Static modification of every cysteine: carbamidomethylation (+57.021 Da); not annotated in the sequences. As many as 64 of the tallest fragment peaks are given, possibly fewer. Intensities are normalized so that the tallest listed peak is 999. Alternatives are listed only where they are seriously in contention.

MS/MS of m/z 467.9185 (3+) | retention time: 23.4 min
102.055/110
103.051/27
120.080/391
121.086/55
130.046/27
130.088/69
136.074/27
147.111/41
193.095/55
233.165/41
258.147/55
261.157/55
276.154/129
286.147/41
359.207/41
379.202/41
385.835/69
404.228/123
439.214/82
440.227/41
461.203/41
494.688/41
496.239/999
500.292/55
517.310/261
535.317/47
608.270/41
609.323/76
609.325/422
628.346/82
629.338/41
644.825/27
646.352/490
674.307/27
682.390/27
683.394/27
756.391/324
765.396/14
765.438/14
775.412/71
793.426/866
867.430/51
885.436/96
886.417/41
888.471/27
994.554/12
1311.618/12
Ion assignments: 147.111 y1, 276.154 y2, 439.214 y3, 496.239 y4, 609.323 y5, 756.391 y6, 885.436 y7, 404.228 b3, 517.310 b4, 646.352 b5, 793.426 b6, 130.088 y1-NH3, 258.147 y2-H2O, 867.430 y7-H2O, 120.080 b2-H2O 2+, 500.292 b4-NH3, 628.346 b5-H2O, 629.338 b5-NH3, 775.412 b6-H2O, 233.165 int. FI-CO, 261.157 int. FI, 102.055 E immonium, 136.074 Y immonium
Proposed sequence: KQFIEFLGYEK
Posterior probability: 99%
Close rivals: -
Modified residues: none
Matched intensity: 79%
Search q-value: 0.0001
Precursor neutral mass: 1400.734 Da
Residues the ladder does not order: K1-F3

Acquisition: Sample conditions: organism: Schwanniomyces etchellsii; strain: CECT 11406; material: yeast cells. The digest was prepared with trypsin. Acquired on TripleTOF 6600+.